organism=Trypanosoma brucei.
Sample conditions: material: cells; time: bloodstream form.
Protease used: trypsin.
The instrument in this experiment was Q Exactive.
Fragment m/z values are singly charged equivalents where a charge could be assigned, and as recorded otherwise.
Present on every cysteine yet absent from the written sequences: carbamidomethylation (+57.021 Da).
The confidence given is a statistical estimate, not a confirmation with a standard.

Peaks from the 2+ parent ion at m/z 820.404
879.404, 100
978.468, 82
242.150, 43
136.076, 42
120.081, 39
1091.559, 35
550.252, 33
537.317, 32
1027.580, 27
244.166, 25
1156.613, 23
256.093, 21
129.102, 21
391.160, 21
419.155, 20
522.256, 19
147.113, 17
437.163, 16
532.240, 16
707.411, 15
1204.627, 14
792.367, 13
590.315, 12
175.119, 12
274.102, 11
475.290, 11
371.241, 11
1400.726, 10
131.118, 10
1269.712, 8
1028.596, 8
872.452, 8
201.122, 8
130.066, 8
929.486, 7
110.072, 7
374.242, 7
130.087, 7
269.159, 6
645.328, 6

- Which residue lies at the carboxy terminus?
  Lysine, i.e. K.

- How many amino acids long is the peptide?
  The peptide has 15 residues.

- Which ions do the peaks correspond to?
  147.113: y1, 374.242: y3, 475.290: y4, 590.315: y5, 792.367: y7, 879.404: y8, 978.468: y9, 1091.559: y10, 1204.627: y11, 129.102: y1-H2O, 130.087: y1-NH3, 256.093: b3-NH3, 419.155: b4-NH3, 532.240: b5-NH3, 645.328: b6-NH3, 136.076: Imm-Y

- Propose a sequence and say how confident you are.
  NGTYLLVSSDDTNIK
Est. probability: 0.90
Next best: none in contention

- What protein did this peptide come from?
  Uncharacterized protein (Tb10.61.2920, Q388K3), residues 530 to 544.

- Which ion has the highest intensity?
  The peak at m/z 879.404 is assigned to y8, which represents the last 8 residues (SSDDTNIK), charge 1+.

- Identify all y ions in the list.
  y1, y3, y4, y5, y7, y8, y9, y10 and y11.

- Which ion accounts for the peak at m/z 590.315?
  m/z 590.315 = y5; the last 5 residues (DTNIK), charge 1+.